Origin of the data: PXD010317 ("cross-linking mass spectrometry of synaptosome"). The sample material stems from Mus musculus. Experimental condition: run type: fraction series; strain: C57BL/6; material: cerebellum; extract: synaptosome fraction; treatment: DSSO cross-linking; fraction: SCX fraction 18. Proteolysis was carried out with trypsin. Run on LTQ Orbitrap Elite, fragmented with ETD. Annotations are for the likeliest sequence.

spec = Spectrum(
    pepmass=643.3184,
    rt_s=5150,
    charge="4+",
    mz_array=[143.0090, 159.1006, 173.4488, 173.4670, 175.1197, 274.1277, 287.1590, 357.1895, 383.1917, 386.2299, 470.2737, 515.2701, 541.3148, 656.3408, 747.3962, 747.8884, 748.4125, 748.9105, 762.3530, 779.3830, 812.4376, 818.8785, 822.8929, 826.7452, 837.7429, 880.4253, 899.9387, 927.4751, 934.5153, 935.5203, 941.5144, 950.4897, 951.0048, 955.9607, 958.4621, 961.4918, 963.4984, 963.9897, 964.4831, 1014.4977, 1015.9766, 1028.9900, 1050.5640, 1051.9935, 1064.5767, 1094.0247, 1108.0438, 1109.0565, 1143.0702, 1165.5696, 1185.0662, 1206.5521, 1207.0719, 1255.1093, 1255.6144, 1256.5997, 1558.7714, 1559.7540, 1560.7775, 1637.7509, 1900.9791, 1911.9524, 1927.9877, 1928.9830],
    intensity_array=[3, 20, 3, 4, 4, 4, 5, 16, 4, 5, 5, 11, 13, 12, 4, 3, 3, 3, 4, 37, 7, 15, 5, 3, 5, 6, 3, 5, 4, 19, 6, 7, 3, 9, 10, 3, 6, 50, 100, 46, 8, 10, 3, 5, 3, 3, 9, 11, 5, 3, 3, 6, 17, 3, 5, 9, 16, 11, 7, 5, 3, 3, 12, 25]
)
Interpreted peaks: y(1) +R 175.1197, z(1) +R 159.1006, z(2) +Q 287.1590, z(3) +V 386.2299, z(4) +E 515.2701, z(8) 935.5203, z(13)^2+ 779.3830, z(14)^2+ +S 822.8929, z(15)^2+ +D 880.4253, z(16)^2+ +R 958.4621, z(17)^2+ +D 1015.9766, z(19)^2+ +LA 1108.0438, c(3) +QPN 357.1895, c(4) +L 470.2737, c(5) +A 541.3148, c(6) +D 656.3408, c(7) +R 812.4376, c(8) +D 927.4751, c(9) +S 1014.4977, c(14)^2+ 818.8785, c(18)^2+ 1028.9900, c(20)^2+ +EV 1143.0702, c(21)^2+ +Q 1207.0719, z(13)+H 1558.7714
Possible sequences:
- QPNLADRDSM(ox)PYTNAVIHEVQR (99%)
PTMs: oxidation on M10
Molecular formula: C108H172N34O37S
Theoretical neutral mass: 2569.2343 Da
Share of listed intensity explained: 47%
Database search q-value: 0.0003
Source protein: unspecific monooxygenase (Cyp2j9, Q9CRQ9)
Organism: Mus musculus
Stretches of unproven order: Q1-N3, M10-N14, A15-H18